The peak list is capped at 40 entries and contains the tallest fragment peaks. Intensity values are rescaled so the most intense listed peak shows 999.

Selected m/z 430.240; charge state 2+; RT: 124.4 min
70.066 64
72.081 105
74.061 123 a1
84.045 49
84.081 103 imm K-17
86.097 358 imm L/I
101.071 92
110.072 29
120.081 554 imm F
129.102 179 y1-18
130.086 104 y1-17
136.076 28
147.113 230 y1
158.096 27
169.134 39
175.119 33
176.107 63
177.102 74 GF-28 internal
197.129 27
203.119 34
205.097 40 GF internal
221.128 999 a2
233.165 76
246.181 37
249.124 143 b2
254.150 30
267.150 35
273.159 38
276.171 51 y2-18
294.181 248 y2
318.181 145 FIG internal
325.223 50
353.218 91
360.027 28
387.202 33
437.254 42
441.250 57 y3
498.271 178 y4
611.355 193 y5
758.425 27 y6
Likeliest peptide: TFIGFFK (99%)
Modified residues: none | Formula: C45H62N8O9 | Calculated mass: 858.4640 Da | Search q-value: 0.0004 | Taxon: Caenorhabditis elegans | Observed mass: 858.465 Da | Order not fixed by the main ion series: none

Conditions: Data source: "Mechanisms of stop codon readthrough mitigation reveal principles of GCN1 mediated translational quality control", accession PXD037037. The study's record names Caenorhabditis elegans and Homo sapiens. Proteins were proteolysed with trypsin. For these measurements the instrument was Q Exactive HF and fragmentation was done by HCD.